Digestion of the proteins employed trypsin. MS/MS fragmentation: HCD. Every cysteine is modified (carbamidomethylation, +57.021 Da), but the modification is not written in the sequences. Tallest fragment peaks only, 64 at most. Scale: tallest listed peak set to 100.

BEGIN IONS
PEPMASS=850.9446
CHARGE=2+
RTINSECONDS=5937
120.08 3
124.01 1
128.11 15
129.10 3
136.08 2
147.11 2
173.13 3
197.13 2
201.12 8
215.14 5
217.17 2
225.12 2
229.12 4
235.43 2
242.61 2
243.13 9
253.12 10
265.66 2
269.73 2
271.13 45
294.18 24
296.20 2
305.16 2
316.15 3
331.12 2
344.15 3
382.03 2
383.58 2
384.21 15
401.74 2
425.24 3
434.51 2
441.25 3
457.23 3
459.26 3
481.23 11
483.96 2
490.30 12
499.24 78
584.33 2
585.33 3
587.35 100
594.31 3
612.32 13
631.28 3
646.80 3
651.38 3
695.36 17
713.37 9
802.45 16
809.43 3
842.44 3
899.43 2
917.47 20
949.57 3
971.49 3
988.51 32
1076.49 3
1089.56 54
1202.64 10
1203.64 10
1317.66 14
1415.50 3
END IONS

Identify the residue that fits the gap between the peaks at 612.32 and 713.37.
The gap equals 101.05 and corresponds to threonine (T), which has a residue mass of 101.05.

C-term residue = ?
Lysine (K)

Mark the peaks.
y5 at 587.35 | b4 at 499.24 | y10 at 1089.56 | b2 at 271.13 | y9 at 988.51 | y2 at 294.18 | y8 at 917.47 | b6-H2O at 695.36 | y7 at 802.45 | a1 at 128.11 | b3 at 384.21 | y12 at 1317.66 | b5 at 612.32 | y4 at 490.30 | b4-H2O at 481.23 | b2-H2O at 253.12 | y11 iso1 at 1203.64 | y11 at 1202.64 | b6 at 713.37 | a2 at 243.13 | int. DL-CO at 201.12 | int. LT at 215.14 | int. DL at 229.12 | int. PPVF at 441.25 | imm. F at 120.08 | b5-H2O at 594.31 | int. DLDL at 457.23 | y1-H2O at 129.10 | int. DLD at 344.15 | a5 at 584.33 | b8 at 899.43 | int. PV at 197.13 | int. DSQ at 331.12 | y1 at 147.11

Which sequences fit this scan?
- [Acetyl]-LDLDLTADSQPPVFK, probability 0.99

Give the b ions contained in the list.
b2, b3, b4, b5, b6 and b8.

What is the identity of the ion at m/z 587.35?
What appears at m/z 587.35 is y5, namely the last 5 residues (PPVFK), charge 1+.

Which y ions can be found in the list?
y1, y2, y4, y5, y7, y8, y9, y10, y11 and y12.